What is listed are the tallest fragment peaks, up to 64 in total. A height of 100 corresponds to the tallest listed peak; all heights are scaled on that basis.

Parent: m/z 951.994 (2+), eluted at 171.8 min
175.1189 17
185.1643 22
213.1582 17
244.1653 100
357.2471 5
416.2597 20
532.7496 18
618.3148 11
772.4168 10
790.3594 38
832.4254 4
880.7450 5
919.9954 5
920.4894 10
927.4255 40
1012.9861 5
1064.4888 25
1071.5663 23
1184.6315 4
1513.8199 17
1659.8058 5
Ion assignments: 244.1653 y2; 357.2471 y3; 772.4168 y8; 1071.5663 y11; 1184.6315 y12; 1513.8199 y15; 832.4254 b7; 1659.8058 b16; 919.9954 p-CH4SO^2; 920.4894 p-CH4SO^2 M+1
Putative IDs:
- M[Oxidation]NKSELIDAIAASADIPK	probable, 90%
PTMs: oxidation on M1; Elemental formula: C81H139N21O29S; Calculated mass: 1901.9768 Da; Explained intensity: 46%; Backbone bonds with an ion: 6 of 17; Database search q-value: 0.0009; Protein match: DNA-binding protein HU-beta (hupB, Q88KI7); Species: Pseudomonas putida

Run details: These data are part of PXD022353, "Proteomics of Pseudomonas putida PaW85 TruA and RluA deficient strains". The biological source of the sample is Pseudomonas putida KT2440. The sample: strain: PaW85 (KT2440 isogenic); material: whole cells; genotype: wild type; medium: M9 glucose + casamino acids; time: mid-log phase. Proteins were digested with trypsin. Run on LTQ Orbitrap XL.